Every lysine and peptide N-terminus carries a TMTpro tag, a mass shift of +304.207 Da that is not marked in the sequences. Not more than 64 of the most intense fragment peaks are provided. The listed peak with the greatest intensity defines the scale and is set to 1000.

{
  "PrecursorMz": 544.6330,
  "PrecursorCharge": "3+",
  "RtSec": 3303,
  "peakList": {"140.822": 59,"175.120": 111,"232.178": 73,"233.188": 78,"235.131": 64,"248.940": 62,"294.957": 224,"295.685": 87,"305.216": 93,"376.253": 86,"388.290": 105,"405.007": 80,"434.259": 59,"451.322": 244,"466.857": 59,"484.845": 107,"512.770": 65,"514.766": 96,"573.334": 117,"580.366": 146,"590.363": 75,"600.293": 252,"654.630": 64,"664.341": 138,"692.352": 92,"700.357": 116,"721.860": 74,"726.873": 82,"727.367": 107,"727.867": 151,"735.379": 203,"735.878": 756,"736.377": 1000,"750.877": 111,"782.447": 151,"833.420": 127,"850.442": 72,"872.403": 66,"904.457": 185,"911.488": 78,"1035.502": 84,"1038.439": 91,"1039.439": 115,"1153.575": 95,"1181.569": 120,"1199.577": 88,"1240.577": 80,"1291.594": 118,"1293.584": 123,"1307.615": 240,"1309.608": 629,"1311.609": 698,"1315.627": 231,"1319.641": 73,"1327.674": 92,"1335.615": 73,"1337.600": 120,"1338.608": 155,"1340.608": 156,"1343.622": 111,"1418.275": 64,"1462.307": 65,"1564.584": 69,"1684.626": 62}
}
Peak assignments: 295.685 b2(2+), 305.216 whole tag, 434.259 b1, 451.322 y1, 573.334 b2-NH3, 580.366 y2, 590.363 b2, 782.447 y4, 833.420 b4-NH3, 850.442 b4, 904.457 b5-NH3, 911.488 y5, 1035.502 b6-NH3, 1153.575 a7, 1181.569 b7
Ranked matches:
* ERMEAMEK, 0.99
PTMs: only the fixed ones; Calculated mass: 1630.8668 Da; Mass error: +6.4 ppm; Share of listed intensity explained: 18%; Bonds covered: 6 of 7; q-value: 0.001; Source protein: SRC kinase signaling inhibitor 1 (Srcin1, Q9QWI6); Protein positions: 634-641; Measured neutral mass: 1630.877 Da

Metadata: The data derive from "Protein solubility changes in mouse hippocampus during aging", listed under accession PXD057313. Species sampled: Mus musculus. Protein digestion was performed with trypsin. Spectra from Orbitrap Exploris 480, fragmentation method HCD.